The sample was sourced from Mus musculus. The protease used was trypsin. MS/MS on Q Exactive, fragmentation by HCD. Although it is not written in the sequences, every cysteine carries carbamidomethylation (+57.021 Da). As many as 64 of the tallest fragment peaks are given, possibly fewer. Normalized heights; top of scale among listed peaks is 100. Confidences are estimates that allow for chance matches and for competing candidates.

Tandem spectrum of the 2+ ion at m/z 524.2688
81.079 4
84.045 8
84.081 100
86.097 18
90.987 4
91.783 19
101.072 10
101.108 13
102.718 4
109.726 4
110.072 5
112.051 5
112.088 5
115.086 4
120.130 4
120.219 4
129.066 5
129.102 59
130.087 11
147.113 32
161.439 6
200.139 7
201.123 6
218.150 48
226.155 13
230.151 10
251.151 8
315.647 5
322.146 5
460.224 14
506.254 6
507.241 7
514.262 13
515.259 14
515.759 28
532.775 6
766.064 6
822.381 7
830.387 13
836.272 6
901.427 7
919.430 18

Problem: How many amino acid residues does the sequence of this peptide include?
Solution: 10 amino acid residues.

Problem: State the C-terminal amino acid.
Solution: The residue is lysine (K).

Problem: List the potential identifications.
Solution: KPSDISSDAK (confidence 0.99)

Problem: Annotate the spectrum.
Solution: y1 147.113 | y2 218.150 | y5 507.241 | y8 822.381 | y9 919.430 | y9(2+) 460.224 | b2 226.155 | b8 830.387 | b9 901.427 | y1-H2O 129.102 | y1-NH3 130.087 | y2-H2O 200.139 | y2-NH3 201.123 | a1 101.108 | parent-H2O(2+) 515.259 | parent-NH3(2+) 515.759 | Imm-K-NH3 84.081 | Imm-L/I 86.097

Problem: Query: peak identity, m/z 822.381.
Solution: m/z 822.381 represents y8, namely the last 8 residues (SDISSDAK), charge 1+.